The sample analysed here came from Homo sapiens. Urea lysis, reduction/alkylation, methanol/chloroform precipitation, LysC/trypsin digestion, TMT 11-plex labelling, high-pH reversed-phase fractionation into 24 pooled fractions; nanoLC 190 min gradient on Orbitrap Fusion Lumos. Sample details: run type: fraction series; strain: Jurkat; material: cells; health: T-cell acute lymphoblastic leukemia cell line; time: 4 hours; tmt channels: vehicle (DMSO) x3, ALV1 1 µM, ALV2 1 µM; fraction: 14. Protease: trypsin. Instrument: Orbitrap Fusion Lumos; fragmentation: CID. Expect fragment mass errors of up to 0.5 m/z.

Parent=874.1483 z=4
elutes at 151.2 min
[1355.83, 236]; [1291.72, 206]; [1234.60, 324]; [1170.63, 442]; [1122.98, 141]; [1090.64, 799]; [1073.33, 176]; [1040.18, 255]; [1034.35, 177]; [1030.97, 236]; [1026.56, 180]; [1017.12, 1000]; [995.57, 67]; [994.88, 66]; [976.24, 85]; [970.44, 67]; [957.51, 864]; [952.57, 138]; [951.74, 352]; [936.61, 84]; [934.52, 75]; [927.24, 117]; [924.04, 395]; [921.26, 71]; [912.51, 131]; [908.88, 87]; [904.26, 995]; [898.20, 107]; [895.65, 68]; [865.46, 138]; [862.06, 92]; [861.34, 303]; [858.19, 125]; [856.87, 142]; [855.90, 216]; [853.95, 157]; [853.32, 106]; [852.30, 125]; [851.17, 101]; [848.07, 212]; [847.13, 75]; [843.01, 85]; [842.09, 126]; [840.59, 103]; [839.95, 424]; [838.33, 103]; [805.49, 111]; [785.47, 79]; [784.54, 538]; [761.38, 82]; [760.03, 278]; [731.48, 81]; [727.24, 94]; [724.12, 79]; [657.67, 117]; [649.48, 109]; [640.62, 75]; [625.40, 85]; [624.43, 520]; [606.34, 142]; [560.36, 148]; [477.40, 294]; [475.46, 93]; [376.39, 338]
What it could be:
1. (+229.16)-MLM(+15.99)FEC(+57.02)HPQVC(+57.02)PAGEFC(+57.02)QNQC(+57.02)FTK(+229.16) | 50%
2. (+229.16)-M(+15.99)LMFEC(+57.02)HPQVC(+57.02)PAGEFC(+57.02)QNQC(+57.02)FTK(+229.16) | 50%
Too few site-determining ions to place the modification firmly.
Protein match: Histone-lysine N-methyltransferase NSD2 (NSD2, O96028)
Residues: 1036-1059
Organism: Homo sapiens
Fragment ions (best match):
376.39 y1
477.40 y2
624.43 y3
625.40 y3 13C
731.48 y9^2
760.03 b10^2
784.54 y4
785.47 y4 13C
839.95 b11^2
851.17 y12-H2O^2
895.65 y5-NH3
912.51 y5
924.04 b13^2
1017.12 b15^2
1026.56 y6
1090.64 b16^2
1170.63 b17^2
1234.60 b18^2
1291.72 b8 or b19^2
1355.83 b20^2